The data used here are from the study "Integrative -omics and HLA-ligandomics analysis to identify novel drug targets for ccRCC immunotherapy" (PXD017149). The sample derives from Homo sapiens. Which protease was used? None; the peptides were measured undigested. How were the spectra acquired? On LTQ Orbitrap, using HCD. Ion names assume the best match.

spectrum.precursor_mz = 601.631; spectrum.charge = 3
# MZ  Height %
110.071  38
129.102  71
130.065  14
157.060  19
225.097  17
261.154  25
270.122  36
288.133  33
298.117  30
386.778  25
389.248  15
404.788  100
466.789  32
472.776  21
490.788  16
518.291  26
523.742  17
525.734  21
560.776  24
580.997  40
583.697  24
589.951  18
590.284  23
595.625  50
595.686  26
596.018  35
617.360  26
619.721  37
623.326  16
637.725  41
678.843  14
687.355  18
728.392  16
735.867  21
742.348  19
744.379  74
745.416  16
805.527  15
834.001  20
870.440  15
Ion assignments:
- y2, 261.154
- y3, 389.248
- y4, 518.291
- y5, 617.360
- y6, 745.416
- y10++, 623.326
- y11++, 687.355
- y12++, 744.379
- y1-H2O, 129.102
- y6-NH3, 728.392
- y11-NH3++, 678.843
- y12-NH3++, 735.867
- b2-H2O, 298.117
- a2, 288.133
- p-H2O+++, 595.625
Assignment: EWNQRQSEQVEKNK
Certainty: 99%
Other possibilities: none close
Molecular formula: C75H119N25O27
Share of listed intensity explained: 40%
Organism: Homo sapiens
Precursor neutral mass: 1801.871 Da